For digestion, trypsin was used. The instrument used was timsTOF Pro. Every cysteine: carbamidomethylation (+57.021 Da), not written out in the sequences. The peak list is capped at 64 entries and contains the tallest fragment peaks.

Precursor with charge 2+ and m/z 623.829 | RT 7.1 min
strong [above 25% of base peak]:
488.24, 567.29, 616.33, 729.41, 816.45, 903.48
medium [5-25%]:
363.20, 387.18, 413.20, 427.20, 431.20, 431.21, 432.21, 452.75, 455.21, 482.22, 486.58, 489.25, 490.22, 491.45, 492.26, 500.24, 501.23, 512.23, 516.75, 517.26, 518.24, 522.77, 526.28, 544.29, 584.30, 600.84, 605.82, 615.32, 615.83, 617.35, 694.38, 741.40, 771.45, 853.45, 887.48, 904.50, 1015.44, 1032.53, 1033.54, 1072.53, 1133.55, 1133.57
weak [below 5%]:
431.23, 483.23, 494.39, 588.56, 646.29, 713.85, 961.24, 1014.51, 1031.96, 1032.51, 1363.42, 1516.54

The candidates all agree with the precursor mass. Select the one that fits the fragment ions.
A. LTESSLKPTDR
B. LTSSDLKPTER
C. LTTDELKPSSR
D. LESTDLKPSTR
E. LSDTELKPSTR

A, which is LTESSLKPTDR.

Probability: 0.99
Assigned peaks: {"488.24": "y4", "616.33": "y5", "729.41": "y6", "816.45": "y7", "903.48": "y8", "1032.53": "y9", "1133.57": "y10", "567.29": "y10 2+", "431.21": "b4", "518.24": "b5", "1072.53": "b10", "1014.51": "y9-H2O", "413.20": "b4-H2O", "500.24": "b5-H2O", "741.40": "b7-H2O", "615.32": "precursor-NH3 2+"}